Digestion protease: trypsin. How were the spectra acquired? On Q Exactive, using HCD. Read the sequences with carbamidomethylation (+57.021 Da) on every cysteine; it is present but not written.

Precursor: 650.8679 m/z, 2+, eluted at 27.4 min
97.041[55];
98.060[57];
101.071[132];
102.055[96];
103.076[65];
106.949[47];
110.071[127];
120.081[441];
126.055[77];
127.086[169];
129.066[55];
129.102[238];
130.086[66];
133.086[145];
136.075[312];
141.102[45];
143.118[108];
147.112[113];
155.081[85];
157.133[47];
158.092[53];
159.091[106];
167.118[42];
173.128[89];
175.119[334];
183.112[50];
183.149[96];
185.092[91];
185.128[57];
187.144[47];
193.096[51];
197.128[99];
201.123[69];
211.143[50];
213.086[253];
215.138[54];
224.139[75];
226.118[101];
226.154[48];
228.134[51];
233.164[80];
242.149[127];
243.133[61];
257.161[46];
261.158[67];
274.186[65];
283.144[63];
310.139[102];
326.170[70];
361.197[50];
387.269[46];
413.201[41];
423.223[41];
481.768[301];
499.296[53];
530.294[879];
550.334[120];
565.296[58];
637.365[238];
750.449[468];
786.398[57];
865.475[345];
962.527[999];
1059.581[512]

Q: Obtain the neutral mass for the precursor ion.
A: 1299.721 Da, the result of (m/z minus 1.00728) times 2.

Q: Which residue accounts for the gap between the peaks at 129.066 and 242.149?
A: Spacing 113.083 -> leucine or isoleucine (L/I), residue mass 113.084.

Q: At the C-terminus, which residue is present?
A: Arginine, R.

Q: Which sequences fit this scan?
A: GALPPDLSYIVR (firm, 99%)

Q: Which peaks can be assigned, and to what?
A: 962.53 = y8 | 530.29 = y9^2+ | 1059.58 = y9 | 750.45 = y6 | 865.48 = y7 | 175.12 = y1 | 136.08 = imm Y | 481.77 = y8^2+ | 213.09 = int(PD) | 637.37 = y5 | 101.07 = a2 | 242.15 = b3 | 550.33 = y4 | 310.14 = int(PPD) | 183.15 = int(LP-28) | 185.09 = int(PD-28) | 173.13 = int(LS-28) | 224.14 = b3-18 | 326.17 = int(PDL) | 201.12 = int(LS) | 274.19 = y2 | 185.13 = int(AL) | 129.07 = b2 | 158.09 = y1-17 | 183.11 = int(LS-18) | 211.14 = int(LP) | 157.13 = int(AL-28) | 257.16 = y2-17 | 387.27 = y3 | 423.22 = int(LPPD) | 413.20 = int(PDLS)

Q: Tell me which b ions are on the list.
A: b2 and b3.

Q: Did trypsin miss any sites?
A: None.